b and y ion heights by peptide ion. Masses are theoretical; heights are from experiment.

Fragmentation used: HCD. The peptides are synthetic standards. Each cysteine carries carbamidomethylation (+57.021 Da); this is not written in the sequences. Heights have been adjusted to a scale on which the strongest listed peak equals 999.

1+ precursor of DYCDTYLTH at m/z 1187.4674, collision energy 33
[156.077, 999] y1; [257.124, 793] y2;
[279.098, 87] b2; [370.208, 431] y3;
[439.128, 448] b3; [533.272, 145] y4;
[554.155, 215] b4; [634.320, 103] y5;
[655.203, 437] b5; [749.346, 44] y6;
[818.266, 180] b6; [909.377, 60] y7;
[931.350, 71] b7; [1032.398, 38] b8;
[1072.440, 46] y8

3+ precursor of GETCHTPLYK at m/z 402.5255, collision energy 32
[147.113, 737] y1; [187.071, 508] b2;
[260.660, 191] y4 2+; [288.119, 23] b3;
[310.176, 999] y2; [311.184, 180] y5 2+;
[379.713, 228] y6 2+; [423.260, 184] y3;
[459.729, 242] y7 2+; [510.253, 207] y8 2+;
[520.313, 924] y4; [585.209, 16] b5;
[621.361, 292] y5; [758.420, 223] y6;
[918.450, 26] y7

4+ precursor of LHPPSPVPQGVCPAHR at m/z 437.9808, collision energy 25
[175.119, 78] y1; [240.638, 17] y4 2+;
[251.150, 60] b2; [312.178, 43] y2;
[315.174, 380] b6 2+; [320.653, 45] y5 2+;
[341.171, 429] y9 3+; [364.708, 72] b7 2+;
[383.215, 52] y3; [398.698, 54] y7 2+;
[462.727, 71] y8 2+; [480.268, 258] y4;
[511.253, 999] y9 2+; [532.288, 319] b5;
[640.298, 133] y5; [728.409, 166] b7;
[739.367, 18] y6; [796.388, 243] y7;
[924.447, 43] y8

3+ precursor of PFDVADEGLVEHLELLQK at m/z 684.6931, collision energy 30
[147.113, 312] y1; [245.128, 411] b2;
[275.171, 157] y2; [360.155, 847] b3;
[459.224, 278] b4; [501.340, 162] y4;
[743.466, 230] y6; [761.909, 372] y13 2+;
[797.428, 562] y14 2+; [832.912, 147] b15 2+;
[846.962, 330] y15 2+; [880.525, 196] y7;
[904.475, 999] y16 2+; [978.010, 494] y17 2+;
[1009.568, 219] y8

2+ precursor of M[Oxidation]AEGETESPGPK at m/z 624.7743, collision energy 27
[147.113, 5] y1; [219.080, 723] b2;
[244.166, 30] y2; [301.187, 29] y3;
[348.122, 474] b3; [358.185, 9] y7 2+;
[398.240, 233] y4; [405.144, 63] b4;
[485.272, 205] y5; [515.738, 28] y10 2+;
[534.186, 97] b5; [551.257, 16] y11 2+;
[614.314, 137] y6; [635.234, 24] b6;
[715.362, 434] y7; [764.277, 21] b7;
[844.405, 166] y8; [851.309, 23] b8;
[901.426, 999] y9; [1005.383, 12] b10;
[1030.469, 690] y10; [1101.506, 150] y11

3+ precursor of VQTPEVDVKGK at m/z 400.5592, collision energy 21
[147.113, 3] y1; [204.134, 36] y2;
[216.152, 89] y4 2+; [228.134, 258] b2;
[273.666, 16] y5 2+; [323.200, 60] y6 2+;
[329.182, 68] b3; [332.229, 28] y3;
[387.721, 17] y7 2+; [426.235, 3] b4;
[431.298, 62] y4; [436.248, 517] y8 2+;
[486.772, 999] y9 2+; [527.282, 8] b10 2+;
[546.325, 116] y5; [550.801, 69] y10 2+;
[555.277, 44] b5; [645.393, 80] y6;
[769.373, 13] b7; [774.436, 65] y7;
[871.488, 82] y8

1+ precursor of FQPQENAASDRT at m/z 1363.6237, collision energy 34
[276.134, 126] b2; [276.167, 999] y2;
[391.194, 69] y3; [478.226, 52] y4;
[549.263, 62] y5; [620.300, 157] y6;
[734.343, 422] y7; [815.368, 49] b7;
[863.385, 65] y8; [1088.497, 262] y10;
[1216.555, 80] y11; [1244.565, 213] b11